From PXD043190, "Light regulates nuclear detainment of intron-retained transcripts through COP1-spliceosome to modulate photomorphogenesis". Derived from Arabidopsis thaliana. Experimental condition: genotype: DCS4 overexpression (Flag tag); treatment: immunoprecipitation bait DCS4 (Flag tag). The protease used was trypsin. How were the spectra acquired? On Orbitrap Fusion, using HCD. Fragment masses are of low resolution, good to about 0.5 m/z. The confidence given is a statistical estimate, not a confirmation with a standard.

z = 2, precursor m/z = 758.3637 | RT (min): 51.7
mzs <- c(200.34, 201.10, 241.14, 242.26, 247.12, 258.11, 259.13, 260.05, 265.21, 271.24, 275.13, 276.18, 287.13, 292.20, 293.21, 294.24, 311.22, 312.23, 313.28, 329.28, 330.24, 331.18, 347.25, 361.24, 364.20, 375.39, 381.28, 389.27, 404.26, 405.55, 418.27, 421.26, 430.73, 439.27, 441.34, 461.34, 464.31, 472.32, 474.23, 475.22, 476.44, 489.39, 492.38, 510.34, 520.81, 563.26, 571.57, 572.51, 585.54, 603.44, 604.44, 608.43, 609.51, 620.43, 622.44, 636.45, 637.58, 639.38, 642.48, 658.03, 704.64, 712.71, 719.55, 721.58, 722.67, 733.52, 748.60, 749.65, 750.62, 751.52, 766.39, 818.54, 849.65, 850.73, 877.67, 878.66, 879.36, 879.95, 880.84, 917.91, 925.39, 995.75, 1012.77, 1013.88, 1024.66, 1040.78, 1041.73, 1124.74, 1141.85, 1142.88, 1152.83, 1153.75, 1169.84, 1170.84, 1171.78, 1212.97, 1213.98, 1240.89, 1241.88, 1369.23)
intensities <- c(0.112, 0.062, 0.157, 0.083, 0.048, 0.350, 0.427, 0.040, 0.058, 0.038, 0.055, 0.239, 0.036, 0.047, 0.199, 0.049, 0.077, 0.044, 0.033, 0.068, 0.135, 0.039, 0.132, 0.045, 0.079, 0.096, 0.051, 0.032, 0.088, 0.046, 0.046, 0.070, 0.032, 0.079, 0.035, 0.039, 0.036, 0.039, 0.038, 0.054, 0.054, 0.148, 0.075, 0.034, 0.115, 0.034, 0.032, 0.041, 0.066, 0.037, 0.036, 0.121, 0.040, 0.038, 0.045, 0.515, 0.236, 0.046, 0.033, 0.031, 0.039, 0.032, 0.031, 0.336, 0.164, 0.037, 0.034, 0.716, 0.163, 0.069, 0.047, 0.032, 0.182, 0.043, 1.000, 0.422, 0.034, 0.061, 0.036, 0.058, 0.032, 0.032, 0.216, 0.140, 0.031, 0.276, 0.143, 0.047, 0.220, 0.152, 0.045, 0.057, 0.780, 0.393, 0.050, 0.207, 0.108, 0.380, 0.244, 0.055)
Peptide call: RNFAFIQYEAQE (prob. 0.99)
PTMs: none; Elemental formula: C69H98N18O21; Precursor error: -1.7 ppm; Intensity explained: 49%; Cleavages seen: 8 of 11; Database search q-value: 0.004; Measured neutral mass: 1514.713 Da; Order not shown by the fragments: R1-N2, I6-Q7, Q11-E12
Assignments:
y2 276.18
y3 347.25
y5 639.38
b2 271.24
b3 418.27
b4 489.39
b5 636.45
b7 877.67
b8 1040.78
b9 1169.84
b10 1240.89
y3-H2O 329.28
y3-NH3 330.24
y5-NH3 622.44
b4-NH3 472.32
b9-NH3 1152.83
a5 608.43
a7 849.65
a8 1012.77
a9 1141.85
b5 isotope 637.58
b7 isotope 878.66
b8 isotope 1041.73
b9 isotope 1170.84
b10 isotope 1241.88